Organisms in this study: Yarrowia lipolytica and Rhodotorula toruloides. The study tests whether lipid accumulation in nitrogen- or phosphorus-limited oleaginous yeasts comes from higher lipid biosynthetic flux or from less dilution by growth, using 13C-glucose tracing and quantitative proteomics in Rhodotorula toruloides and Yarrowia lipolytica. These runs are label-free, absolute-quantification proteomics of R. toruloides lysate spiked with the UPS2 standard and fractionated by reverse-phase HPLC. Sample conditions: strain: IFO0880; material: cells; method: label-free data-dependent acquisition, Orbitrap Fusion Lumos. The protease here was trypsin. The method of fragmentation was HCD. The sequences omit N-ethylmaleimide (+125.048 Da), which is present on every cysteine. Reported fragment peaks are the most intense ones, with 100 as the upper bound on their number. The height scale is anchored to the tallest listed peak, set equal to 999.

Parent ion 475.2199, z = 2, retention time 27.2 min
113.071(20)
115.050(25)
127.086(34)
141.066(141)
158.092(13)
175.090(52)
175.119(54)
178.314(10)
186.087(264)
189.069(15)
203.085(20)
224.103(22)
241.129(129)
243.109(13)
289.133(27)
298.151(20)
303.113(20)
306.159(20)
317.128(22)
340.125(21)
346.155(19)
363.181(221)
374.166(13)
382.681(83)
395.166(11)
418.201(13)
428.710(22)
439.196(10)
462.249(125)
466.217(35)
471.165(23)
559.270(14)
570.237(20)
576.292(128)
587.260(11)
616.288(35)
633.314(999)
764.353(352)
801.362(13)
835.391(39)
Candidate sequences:
#1 GGAMGNVGMR: very strong, 99%
Elemental formula: C36H64N14O12S2; Calculated mass: 948.4270 Da; Intensity explained: 85%; Observed mass: 948.425 Da; Stretches of unproven order: none
Fragment annotation: y1 175.119, y2 306.159, y3 363.181, y4 462.249, y5 576.292, y6 633.314, y7 764.353, y7²⁺ 382.681, y8 835.391, y8²⁺ 418.201, b2 115.050, b3 186.087, b4 317.128, b7 587.260, y2-NH3 289.133, y3-NH3 346.155, y5-NH3 559.270, y6-NH3 616.288, y7-NH3²⁺ 374.166, b6-NH3 471.165, b7-NH3 570.237, a3 158.092, p-H2O²⁺ 466.217, int(AM-CO) 175.090, int(MG) 189.069, int(AM) 203.085, int(MGN) 303.113